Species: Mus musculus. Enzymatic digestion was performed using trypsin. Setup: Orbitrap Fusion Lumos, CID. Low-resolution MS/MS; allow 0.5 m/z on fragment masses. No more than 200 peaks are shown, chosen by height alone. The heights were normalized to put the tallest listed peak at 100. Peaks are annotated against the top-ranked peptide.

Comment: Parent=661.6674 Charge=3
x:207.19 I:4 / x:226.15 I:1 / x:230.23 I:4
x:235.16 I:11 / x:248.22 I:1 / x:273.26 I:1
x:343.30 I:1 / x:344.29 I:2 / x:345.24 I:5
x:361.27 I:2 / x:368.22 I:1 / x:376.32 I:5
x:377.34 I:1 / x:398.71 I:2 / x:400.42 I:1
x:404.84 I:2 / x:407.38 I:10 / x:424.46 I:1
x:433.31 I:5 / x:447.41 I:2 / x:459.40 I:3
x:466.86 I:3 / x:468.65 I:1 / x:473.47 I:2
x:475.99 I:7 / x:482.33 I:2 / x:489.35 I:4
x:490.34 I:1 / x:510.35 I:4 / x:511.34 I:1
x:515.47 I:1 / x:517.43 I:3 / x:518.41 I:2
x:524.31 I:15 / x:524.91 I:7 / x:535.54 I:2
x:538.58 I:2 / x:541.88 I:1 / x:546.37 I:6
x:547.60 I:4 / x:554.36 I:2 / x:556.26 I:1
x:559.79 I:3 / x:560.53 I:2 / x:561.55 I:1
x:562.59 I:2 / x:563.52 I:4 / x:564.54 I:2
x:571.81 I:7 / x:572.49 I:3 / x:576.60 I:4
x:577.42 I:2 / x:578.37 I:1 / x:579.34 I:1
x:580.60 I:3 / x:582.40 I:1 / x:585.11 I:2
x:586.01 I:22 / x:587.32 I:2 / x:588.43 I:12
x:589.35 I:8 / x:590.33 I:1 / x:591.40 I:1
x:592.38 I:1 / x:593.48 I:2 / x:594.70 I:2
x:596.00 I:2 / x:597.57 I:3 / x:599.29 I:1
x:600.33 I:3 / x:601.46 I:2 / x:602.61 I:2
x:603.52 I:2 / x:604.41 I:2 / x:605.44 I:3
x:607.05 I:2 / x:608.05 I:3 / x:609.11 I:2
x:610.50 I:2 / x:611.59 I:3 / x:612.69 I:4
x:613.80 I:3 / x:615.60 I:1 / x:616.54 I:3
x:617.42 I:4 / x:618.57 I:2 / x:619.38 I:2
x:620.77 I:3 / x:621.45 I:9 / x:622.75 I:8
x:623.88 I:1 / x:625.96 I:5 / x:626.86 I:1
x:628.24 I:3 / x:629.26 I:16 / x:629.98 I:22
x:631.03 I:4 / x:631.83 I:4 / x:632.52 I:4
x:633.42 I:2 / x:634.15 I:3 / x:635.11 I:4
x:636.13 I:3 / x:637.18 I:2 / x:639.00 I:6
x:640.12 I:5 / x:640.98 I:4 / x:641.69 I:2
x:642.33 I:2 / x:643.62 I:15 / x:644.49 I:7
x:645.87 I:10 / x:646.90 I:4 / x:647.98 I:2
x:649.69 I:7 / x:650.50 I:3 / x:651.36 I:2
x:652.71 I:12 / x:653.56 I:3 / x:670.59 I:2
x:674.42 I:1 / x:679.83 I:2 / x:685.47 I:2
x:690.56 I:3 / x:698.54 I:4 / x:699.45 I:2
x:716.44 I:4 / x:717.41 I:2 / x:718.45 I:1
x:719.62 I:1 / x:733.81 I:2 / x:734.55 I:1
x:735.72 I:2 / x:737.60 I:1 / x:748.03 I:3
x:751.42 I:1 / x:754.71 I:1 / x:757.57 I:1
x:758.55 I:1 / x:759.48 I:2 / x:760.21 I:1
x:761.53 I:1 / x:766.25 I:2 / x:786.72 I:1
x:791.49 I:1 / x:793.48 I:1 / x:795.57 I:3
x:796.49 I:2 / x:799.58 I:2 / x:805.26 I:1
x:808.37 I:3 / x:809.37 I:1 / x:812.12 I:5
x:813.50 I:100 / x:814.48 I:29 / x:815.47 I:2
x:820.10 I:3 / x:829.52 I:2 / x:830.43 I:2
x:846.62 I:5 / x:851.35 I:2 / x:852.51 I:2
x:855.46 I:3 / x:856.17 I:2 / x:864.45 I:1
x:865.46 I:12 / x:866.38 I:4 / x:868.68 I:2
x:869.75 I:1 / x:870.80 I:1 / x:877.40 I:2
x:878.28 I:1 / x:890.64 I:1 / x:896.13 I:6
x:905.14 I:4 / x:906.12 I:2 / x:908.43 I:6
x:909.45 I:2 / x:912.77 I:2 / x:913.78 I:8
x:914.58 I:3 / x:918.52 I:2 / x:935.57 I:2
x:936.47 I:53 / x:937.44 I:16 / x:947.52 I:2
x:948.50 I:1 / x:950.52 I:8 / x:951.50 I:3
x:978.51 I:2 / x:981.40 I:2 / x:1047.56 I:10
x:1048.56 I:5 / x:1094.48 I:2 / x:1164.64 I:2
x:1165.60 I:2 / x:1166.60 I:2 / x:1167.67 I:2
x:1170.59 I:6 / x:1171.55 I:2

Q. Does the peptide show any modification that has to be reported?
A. Yes. What should be reported: a TMT 6/10/11-plex tag on the N-terminus.

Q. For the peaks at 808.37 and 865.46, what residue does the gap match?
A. Difference 57.09, in line with glycine (G) (residue mass 57.02).

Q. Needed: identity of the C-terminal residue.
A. It is arginine (R).

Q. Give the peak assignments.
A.
489.35: y4
588.43: y5 +V
716.44: y6 +Q
813.50: y7 +P
407.38: y7(2+)
950.52: y8 +H
1047.56: y9 +P
524.31: y9(2+)
345.24: b1 +[TMT6plex]-D
546.37: b3 +NS
808.37: b5 +DF
865.46: b6 +G
936.47: b7 +A
1170.59: b9 +PH
586.01: b9(2+)
490.34: y4 isotope
717.41: y6 isotope
809.37: b5 isotope
814.48: y7 isotope
866.38: b6 isotope
937.44: b7 isotope
951.50: y8 isotope
1048.56: y9 isotope
1171.55: b9 isotope

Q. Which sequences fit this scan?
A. [TMT6plex]-DNSDFGAPHPQVQSVR [99%]

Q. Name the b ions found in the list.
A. b1, b3, b5, b6, b7 and b9.